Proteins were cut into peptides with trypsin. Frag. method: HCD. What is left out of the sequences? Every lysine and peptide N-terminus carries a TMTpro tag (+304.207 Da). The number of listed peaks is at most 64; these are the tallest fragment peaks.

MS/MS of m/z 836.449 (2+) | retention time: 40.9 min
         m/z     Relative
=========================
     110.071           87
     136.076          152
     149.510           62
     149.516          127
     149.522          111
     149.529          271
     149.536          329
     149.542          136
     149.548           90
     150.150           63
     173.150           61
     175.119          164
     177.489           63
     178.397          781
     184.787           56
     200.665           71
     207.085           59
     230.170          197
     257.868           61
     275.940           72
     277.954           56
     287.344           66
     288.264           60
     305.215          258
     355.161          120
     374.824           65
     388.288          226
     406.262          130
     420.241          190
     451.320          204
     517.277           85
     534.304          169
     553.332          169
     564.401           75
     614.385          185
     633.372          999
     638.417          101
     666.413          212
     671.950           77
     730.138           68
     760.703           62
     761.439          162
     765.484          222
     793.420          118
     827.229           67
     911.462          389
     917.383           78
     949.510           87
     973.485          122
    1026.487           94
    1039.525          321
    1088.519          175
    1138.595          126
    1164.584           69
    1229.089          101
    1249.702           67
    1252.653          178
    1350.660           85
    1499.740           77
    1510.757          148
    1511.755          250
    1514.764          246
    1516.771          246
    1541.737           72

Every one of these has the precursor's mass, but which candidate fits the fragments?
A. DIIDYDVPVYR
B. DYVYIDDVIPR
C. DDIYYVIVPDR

DIIDYDVPVYR, labeled A. Tally of matched b and y ions: 10 for A, 3 for B and 3 for C.

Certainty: secure
Peak assignments: 175.119: y1, 534.304: y4, 633.372: y5, 911.462: y7, 1026.487: y8, 1252.653: y10, 420.241: b1, 761.439: b4, 1039.525: b6, 1138.595: b7, 517.277: y4-NH3, 136.076: immonium Y, 305.215: whole tag